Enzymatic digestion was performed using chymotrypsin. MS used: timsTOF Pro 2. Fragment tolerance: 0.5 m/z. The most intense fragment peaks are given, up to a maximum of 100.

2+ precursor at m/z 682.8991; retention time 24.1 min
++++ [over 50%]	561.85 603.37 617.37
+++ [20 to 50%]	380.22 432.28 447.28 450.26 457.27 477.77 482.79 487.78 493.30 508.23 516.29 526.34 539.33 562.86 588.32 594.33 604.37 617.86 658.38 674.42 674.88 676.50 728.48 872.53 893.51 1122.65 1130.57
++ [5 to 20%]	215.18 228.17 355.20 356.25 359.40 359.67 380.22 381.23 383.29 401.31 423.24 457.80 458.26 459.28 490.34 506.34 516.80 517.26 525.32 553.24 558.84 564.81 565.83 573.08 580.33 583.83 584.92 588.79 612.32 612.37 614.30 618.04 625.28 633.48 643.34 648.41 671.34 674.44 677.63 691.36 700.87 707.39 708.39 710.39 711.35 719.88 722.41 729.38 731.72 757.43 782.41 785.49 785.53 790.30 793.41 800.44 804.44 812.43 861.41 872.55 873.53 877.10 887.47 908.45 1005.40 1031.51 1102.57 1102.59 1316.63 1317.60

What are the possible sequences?
1) LEHLSGAGKAIGVL - 99%

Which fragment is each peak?
a2	215.18
b3	380.22
y4-H2O	383.29
y4	401.31
b10++	482.79
b4	493.30
b11++	539.33
y12++	561.85
b5	580.33
b13++ or y13-H2O++	617.37
y8	728.48
y9	785.53
y10	872.53
b9	893.51
y12	1122.65